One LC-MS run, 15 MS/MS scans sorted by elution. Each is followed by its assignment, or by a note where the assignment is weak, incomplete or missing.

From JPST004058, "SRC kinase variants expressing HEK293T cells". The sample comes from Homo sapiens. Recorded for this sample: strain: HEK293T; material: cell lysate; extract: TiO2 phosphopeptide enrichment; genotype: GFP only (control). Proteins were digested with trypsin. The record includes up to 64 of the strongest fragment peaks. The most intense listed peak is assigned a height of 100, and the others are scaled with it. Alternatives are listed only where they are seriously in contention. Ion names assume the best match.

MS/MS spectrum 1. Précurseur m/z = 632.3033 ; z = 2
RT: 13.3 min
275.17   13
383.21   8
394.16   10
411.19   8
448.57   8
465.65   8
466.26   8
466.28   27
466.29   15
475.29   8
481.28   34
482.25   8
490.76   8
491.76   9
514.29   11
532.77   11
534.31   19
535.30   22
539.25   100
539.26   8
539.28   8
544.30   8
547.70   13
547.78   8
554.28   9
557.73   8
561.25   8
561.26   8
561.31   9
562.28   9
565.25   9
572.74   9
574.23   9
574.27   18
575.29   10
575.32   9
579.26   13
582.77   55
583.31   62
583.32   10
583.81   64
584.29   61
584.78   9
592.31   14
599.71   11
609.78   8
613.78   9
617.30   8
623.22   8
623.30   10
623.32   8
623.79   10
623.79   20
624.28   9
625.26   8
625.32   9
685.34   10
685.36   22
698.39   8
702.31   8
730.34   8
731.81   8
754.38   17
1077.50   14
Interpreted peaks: 539.25 = y(9)++ | 583.81 = p-H3PO4++ iso1 | 583.31 = p-H3PO4++ | 582.77 = y(10)++ | 481.28 = b(5)-H3PO4 | 574.27 = y(10)-NH3++ | 754.38 = y(7)-H3PO4 | 1077.50 = y(9) | 275.17 = y(2) | 579.26 = b(5) | 623.79 = p-NH3++ | 623.30 = p-H2O++ | 685.34 = y(6) | 411.19 = int PPTD | 561.25 = b(5)-H2O
Likeliest peptide: VSPKS(+79.97)PPTDQK (firm, 99%)
Mods: phosphorylation on S5; Precursor mass error: +1.0 ppm; Share of listed intensity explained: 44%

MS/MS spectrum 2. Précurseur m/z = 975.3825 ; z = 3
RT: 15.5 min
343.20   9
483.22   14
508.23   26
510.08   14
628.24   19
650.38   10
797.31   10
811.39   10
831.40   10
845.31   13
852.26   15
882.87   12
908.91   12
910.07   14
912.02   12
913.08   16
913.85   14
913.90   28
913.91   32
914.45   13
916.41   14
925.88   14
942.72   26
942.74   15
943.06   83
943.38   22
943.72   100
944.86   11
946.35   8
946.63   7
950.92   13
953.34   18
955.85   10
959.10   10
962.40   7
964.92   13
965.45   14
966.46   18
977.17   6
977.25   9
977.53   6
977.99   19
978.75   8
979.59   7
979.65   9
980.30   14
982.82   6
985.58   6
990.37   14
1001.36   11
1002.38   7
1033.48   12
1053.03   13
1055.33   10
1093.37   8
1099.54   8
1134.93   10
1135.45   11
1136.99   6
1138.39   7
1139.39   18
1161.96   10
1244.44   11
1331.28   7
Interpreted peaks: 942.72 = p-H3PO4+++ | 965.45 = y(9) | 990.37 = y(17)++ | 483.22 = y(9)++ | 343.20 = y(3) | 1138.39 = y(19)++
Likeliest peptide: LHRIET(+79.97)DEEES(+79.97)C(+57.02)DNAHGDANQPAR (tentative, 60%)

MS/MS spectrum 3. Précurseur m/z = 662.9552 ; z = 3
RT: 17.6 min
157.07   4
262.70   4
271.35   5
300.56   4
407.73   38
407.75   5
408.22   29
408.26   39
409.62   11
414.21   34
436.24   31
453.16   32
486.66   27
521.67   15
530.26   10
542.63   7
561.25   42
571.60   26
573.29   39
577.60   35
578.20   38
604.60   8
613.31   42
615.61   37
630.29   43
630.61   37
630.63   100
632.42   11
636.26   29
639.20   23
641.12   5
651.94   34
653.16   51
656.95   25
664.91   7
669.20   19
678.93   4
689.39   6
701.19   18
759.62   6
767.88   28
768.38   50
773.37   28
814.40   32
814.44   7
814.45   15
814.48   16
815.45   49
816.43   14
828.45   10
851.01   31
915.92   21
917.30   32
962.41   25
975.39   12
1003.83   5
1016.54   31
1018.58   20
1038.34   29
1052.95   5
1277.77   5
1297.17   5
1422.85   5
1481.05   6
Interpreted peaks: 630.29 = p-H3PO4+++ | 573.29 = y(11)++ | 407.73 = y(8)++ | 1016.54 = y(10) | 656.95 = p-H2O+++ | 814.44 = y(8)
Likeliest peptide: S(+79.97)ASQDC(+57.02)IETTPGAQEGKK (tentative, 50%) or SAS(+79.97)QDC(+57.02)IETTPGAQEGKK (speculative, 10%)

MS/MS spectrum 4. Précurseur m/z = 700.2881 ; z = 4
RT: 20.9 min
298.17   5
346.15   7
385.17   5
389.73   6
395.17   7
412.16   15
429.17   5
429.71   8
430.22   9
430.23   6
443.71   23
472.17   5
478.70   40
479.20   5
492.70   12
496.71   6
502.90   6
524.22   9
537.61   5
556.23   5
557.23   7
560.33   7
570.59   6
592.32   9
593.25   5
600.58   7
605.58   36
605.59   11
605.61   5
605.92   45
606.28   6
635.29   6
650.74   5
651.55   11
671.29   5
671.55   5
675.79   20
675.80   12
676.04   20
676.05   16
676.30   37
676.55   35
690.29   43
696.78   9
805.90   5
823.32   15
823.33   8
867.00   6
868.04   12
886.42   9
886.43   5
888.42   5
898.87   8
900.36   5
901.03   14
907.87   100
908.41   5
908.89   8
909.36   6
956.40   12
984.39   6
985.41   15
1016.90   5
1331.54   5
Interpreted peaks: 907.87 = y(15)++ | 605.92 = y(15)+++ iso1 | 690.29 = b(6)-H3PO4 | 605.58 = y(15)+++ | 443.71 = b(8)-H3PO4++ | 675.79 = p-H3PO4++++ | 676.04 = p-H3PO4++++ iso1 | 492.70 = b(8)++ | 956.40 = a(8) | 524.22 = b(4) | 886.42 = b(8)-H3PO4 | 898.87 = y(15)-H2O++ | 984.39 = b(8) | 635.29 = y(5) | 496.71 = y(8)++ | 1331.54 = y(11) | 900.36 = y(22)+++ | 1016.90 = b(17)++
Likeliest peptide: VTRS(+79.97)PS(+79.97)PVPQEEHSDPEMTEEEK (fair, 75%) or VT(+79.97)RSPS(+79.97)PVPQEEHSDPEMTEEEK (speculative, 10%)

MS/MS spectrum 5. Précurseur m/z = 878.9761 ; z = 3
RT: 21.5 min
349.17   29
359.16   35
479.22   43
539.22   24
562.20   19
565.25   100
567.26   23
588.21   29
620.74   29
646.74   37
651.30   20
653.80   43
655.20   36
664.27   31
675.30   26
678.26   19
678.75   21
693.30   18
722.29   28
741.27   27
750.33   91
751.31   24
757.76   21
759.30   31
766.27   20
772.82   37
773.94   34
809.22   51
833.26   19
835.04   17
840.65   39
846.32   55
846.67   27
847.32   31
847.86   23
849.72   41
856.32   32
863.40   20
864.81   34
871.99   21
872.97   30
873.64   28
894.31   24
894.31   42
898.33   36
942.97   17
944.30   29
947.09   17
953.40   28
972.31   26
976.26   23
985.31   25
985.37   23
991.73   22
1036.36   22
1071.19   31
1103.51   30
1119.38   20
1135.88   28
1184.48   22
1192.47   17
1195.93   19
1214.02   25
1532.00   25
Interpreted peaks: 565.25 = y(5) | 750.33 = y(7) | 846.32 = p-H3PO4+++ | 894.31 = b(15)-H3PO4++ | 664.27 = y(12)++ | 872.97 = p-H2O+++ | 349.17 = y(3) | 620.74 = y(11)++ | 675.30 = y(6)-H2O | 757.76 = b(13)-H3PO4++ | 863.40 = y(8) | 1195.93 = b(21)-H3PO4++ | 693.30 = y(6)
Likeliest peptide: ERDS(+79.97)ELS(+79.97)DTDSGC(+57.02)C(+57.02)LGQSESDK (speculative, 30%) or ERDSELS(+79.97)DTDS(+79.97)GC(+57.02)C(+57.02)LGQSESDK (speculative, 15%) or ERDS(+79.97)ELSDTDS(+79.97)GC(+57.02)C(+57.02)LGQSESDK (speculative, 15%) or ERDS(+79.97)ELSDT(+79.97)DSGC(+57.02)C(+57.02)LGQSESDK (speculative, 10%)

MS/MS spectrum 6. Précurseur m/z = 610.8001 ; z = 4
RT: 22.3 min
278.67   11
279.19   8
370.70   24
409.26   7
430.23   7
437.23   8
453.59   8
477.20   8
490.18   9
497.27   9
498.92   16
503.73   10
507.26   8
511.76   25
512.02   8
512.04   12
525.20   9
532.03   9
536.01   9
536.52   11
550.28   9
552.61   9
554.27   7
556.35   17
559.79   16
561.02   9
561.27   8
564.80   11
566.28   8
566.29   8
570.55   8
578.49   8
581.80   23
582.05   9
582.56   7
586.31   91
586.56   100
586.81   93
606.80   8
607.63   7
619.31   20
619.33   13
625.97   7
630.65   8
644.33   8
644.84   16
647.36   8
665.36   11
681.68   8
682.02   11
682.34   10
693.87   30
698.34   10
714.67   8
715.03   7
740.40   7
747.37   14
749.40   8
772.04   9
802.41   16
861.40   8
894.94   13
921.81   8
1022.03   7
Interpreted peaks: 586.56 = p-H3PO4++++ iso1 | 586.81 = p-H3PO4++++ iso2 | 586.31 = p-H3PO4++++ | 693.87 = b(13)++ | 370.70 = y(7)-H3PO4++ | 556.35 = y(5) | 747.37 = y(20)+++ | 665.36 = b(6) | 278.67 = y(5)++ | 698.34 = y(13)-H3PO4++ | 566.29 = b(5) | 644.33 = b(12)++ | 647.36 = b(6)-H2O | 477.20 = y(8)++ | 1022.03 = y(19)-H3PO4++ | 740.40 = y(7)-H3PO4
Likeliest peptide: SLVHEVGKPPQDVTDDS(+79.97)PPSKK (good, 90%)
Mods: phosphorylation on S17; Precursor mass error: +1.2 ppm; Share of listed intensity explained: 48%

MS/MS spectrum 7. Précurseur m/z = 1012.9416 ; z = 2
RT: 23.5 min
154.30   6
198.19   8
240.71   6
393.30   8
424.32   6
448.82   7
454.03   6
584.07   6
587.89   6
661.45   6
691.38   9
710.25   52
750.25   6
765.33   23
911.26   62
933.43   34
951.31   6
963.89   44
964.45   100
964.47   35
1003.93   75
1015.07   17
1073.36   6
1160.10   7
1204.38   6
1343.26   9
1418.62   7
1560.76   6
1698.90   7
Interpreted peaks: 1003.93 = p-H2O++ | 710.25 = b(6) | 933.43 = y(8) | 765.33 = y(6)
Likeliest peptide: S(+79.97)DKSPDLAPTPAPQST(+79.97)PR (speculative, 20%) or SDKS(+79.97)PDLAPTPAPQST(+79.97)PR (speculative, 15%) or S(+79.97)DKSPDLAPTPAPQS(+79.97)TPR (speculative, 10%) or SDKS(+79.97)PDLAPTPAPQS(+79.97)TPR (speculative, 10%)

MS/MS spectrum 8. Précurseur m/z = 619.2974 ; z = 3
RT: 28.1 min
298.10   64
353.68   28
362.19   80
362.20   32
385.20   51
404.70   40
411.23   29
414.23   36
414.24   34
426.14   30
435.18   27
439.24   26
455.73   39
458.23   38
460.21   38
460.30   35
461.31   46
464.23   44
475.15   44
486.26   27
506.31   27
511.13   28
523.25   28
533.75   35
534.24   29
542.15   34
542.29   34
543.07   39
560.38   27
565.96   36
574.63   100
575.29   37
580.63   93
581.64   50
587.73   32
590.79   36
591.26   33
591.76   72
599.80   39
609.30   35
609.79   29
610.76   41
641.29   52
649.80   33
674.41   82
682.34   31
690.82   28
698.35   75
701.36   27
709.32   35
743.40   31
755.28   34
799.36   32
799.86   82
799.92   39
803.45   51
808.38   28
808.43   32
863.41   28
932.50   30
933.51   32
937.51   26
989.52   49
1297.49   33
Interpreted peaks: 674.41 = y(6) | 698.35 = b(7)-H3PO4 | 385.20 = b(8)-H3PO4++ | 803.45 = y(7) | 989.52 = y(9) | 458.23 = y(8)-NH3++ | 414.23 = b(4) | 460.30 = y(4) | 542.29 = b(5) | 1297.49 = b(12) | 649.80 = b(13)-H3PO4++ | 933.51 = y(8) iso1 | 932.50 = y(8) | 486.26 = y(9)-H2O++
Likeliest peptide: KVDAQS(+79.97)SAGEEDVLLSK (fair, 70%) or KVDAQSS(+79.97)AGEEDVLLSK (speculative, 25%)

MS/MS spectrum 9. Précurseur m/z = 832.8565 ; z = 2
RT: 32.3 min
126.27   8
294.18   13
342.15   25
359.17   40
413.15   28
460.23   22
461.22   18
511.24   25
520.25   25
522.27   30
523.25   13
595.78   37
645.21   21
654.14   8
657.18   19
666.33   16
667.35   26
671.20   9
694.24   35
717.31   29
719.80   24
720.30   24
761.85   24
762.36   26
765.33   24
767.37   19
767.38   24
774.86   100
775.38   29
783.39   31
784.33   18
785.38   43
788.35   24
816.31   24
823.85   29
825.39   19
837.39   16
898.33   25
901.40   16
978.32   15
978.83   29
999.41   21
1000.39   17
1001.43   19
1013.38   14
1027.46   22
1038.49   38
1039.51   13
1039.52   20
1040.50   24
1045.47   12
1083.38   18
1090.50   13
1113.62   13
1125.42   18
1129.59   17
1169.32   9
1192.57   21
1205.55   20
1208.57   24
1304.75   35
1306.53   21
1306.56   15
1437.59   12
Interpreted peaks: 359.17 = b(3) | 1038.49 = y(10) | 522.27 = y(4) | 823.85 = p-H2O++ | 342.15 = b(3)-NH3 | 898.33 = b(8) | 511.24 = y(10)-NH3++ | 1208.57 = y(12)-H3PO4 | 460.23 = b(4) | 1306.53 = y(12) | 767.37 = y(7) | 1125.42 = b(11)-H2O | 666.33 = y(6) | 837.39 = y(8)-NH3 | 901.40 = b(9)-H3PO4 | 294.18 = y(2) | 1045.47 = b(11)-H3PO4 | 1437.59 = y(13)
Likeliest peptide: VQMTS(+79.97)PSSTGSPMFK (good, 95%)
Mods: phosphorylation on S5; Precursor mass error: -0.1 ppm; Share of listed intensity explained: 27%

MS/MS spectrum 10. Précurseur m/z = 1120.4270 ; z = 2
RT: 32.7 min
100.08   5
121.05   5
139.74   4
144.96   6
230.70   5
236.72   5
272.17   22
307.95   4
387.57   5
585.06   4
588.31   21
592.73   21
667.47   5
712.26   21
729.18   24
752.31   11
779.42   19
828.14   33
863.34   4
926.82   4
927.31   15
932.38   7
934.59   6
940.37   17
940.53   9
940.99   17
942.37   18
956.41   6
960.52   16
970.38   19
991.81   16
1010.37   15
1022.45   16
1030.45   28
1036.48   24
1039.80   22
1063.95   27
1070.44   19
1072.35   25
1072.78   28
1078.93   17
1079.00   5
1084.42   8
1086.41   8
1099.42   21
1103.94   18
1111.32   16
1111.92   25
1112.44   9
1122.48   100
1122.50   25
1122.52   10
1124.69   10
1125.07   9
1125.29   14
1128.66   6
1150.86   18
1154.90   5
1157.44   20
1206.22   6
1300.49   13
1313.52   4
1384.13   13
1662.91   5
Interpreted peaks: 1111.92 = p-NH3++ | 272.17 = y(2) | 712.26 = b(7) | 970.38 = y(7) | 940.37 = b(9) | 1300.49 = y(10) | 1084.42 = y(8)
Likeliest peptide: GMGDTYSEVSENSES(+79.97)WEPR (fair, 70%) or GMGDTYSEVSENS(+79.97)ESWEPR (speculative, 20%)

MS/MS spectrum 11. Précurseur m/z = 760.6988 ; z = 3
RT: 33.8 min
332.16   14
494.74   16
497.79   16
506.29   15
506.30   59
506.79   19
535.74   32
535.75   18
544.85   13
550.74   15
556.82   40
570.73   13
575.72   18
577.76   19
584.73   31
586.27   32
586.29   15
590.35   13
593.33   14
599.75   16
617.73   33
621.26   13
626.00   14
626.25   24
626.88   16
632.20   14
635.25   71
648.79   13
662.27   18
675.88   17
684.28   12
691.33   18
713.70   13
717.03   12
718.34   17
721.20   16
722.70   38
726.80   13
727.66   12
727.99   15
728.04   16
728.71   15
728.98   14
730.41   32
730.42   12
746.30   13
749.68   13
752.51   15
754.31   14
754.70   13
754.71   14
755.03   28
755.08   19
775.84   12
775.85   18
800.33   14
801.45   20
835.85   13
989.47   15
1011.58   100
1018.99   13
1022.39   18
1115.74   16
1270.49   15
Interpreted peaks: 1011.58 = y(9) | 635.25 = b(12)++ | 506.30 = y(9)++ | 556.82 = y(10)++ | 535.74 = b(11)-H3PO4++ | 586.27 = b(12)-H3PO4++ | 730.41 = y(6) | 584.73 = b(11)++ | 755.03 = p-H2O+++ iso1 | 626.25 = b(12)-H2O++ | 801.45 = y(7) | 1022.39 = b(10)-H2O | 575.72 = b(11)-H2O++ | 691.33 = b(14)-H3PO4++ | 728.04 = p-H3PO4+++ | 497.79 = y(9)-NH3++ | 754.70 = p-H2O+++ | 684.28 = b(7)-NH3 | 775.84 = b(15)++
Likeliest peptide: KDPESSGS(+79.97)ATQTPLAQDINIK (tentative, 40%) or KDPES(+79.97)SGSATQTPLAQDINIK (speculative, 25%) or KDPESS(+79.97)GSATQTPLAQDINIK (speculative, 20%)

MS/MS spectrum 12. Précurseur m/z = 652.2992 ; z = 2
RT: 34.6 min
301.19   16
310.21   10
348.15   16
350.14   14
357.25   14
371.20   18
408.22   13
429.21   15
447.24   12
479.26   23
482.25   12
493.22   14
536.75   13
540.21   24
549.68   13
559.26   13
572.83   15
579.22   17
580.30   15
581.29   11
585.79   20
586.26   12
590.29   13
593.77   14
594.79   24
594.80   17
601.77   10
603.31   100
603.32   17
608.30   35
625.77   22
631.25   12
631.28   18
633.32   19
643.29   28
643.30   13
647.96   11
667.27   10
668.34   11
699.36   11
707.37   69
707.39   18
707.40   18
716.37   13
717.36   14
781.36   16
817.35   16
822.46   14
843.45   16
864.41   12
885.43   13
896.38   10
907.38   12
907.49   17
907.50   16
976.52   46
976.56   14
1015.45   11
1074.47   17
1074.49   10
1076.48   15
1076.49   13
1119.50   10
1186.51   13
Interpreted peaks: 603.31 = p-H3PO4++ | 707.37 = y(6) | 976.52 = y(9)-H3PO4 | 608.30 = y(5) | 643.29 = p-H2O++ | 479.26 = y(4) | 907.49 = y(8) | 579.22 = b(5)-H2O | 408.22 = y(3) | 590.29 = y(5)-H2O | 1074.49 = y(9) | 601.77 = y(10)++ | 896.38 = b(8)
Likeliest peptide: TQS(+79.97)SLVEAFNK (good, 95%)
Mods: phosphorylation on S3; Precursor mass error: -1.4 ppm; Share of listed intensity explained: 34%

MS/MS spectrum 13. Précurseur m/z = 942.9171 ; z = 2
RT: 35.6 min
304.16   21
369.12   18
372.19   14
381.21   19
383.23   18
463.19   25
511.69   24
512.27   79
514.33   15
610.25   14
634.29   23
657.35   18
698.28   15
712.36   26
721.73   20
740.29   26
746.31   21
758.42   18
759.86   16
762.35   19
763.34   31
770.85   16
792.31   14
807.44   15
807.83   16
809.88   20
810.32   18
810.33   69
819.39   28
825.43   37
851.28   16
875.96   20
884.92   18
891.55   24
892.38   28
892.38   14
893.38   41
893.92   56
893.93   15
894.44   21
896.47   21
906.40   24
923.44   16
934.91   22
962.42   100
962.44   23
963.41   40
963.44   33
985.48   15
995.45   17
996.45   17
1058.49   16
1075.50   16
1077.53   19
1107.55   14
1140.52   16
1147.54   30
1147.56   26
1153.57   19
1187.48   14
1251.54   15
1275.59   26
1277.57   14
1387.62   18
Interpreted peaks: 962.42 = y(8) | 512.27 = b(5)-H3PO4 | 810.33 = b(7) | 825.43 = b(8)-H3PO4 | 712.36 = b(7)-H3PO4 | 1275.59 = y(11) | 463.19 = b(4)-H2O | 634.29 = y(5) | 304.16 = y(2) | 896.47 = b(9)-H3PO4 | 894.44 = p-H3PO4++ iso1 | 809.88 = y(14)++ | 1153.57 = b(11)-H3PO4 | 762.35 = y(6) | 383.23 = b(4)-H3PO4 | 1387.62 = y(12)-NH3 | 1075.50 = y(9) | 1058.49 = y(9)-NH3 | 1251.54 = b(11) | 893.93 = p-H3PO4++ | 610.25 = b(5) | 792.31 = b(7)-H2O
Likeliest peptide: S(+79.97)VTLEEAIAEQNESER (good, 95%)
Mods: phosphorylation on S1; Precursor mass error: +2.5 ppm; Share of listed intensity explained: 41%

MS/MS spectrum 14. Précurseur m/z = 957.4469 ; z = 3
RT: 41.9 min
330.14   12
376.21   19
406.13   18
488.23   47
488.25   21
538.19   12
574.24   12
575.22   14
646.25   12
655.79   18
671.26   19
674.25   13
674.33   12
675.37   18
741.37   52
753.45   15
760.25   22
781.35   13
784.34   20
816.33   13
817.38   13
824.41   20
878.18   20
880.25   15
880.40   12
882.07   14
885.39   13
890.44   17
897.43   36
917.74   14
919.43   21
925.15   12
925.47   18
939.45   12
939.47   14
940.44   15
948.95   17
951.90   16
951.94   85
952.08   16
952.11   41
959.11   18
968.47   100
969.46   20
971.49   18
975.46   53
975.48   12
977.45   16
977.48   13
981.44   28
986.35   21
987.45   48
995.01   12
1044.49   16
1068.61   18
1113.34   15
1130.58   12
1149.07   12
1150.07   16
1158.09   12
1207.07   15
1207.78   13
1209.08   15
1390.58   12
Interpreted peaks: 968.47 = b(10) | 951.94 = y(18)++ | 975.46 = y(9) | 987.45 = y(19)++ | 488.23 = y(9)++ | 897.43 = b(9) | 671.26 = b(7) | 781.35 = y(7) | 1390.58 = b(14) | 330.14 = b(4) | 995.01 = y(20)-H3PO4++ | 1149.07 = y(22)++ | 880.40 = b(9)-NH3
Likeliest peptide: AGSNEDPILAPSGT(+79.97)PPPTIPPDETFGGR (fair, 70%) or AGSNEDPILAPS(+79.97)GTPPPTIPPDETFGGR (speculative, 10%) or AGSNEDPILAPSGTPPPT(+79.97)IPPDETFGGR (speculative, 10%)

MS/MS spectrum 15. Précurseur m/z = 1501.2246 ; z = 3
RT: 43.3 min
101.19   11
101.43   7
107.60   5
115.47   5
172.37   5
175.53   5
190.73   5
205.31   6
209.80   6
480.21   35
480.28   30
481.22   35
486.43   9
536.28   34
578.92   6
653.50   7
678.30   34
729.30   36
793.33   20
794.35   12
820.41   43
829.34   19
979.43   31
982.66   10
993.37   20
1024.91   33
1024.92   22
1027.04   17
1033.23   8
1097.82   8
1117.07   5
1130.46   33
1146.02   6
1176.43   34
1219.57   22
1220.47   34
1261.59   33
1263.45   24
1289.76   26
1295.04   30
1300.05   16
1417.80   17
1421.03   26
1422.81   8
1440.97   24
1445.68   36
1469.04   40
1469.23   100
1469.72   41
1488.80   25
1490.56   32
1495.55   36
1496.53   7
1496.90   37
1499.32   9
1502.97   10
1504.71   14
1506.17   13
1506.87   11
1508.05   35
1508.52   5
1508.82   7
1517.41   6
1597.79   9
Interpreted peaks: no ion series assigned
Likeliest peptide: no reliable match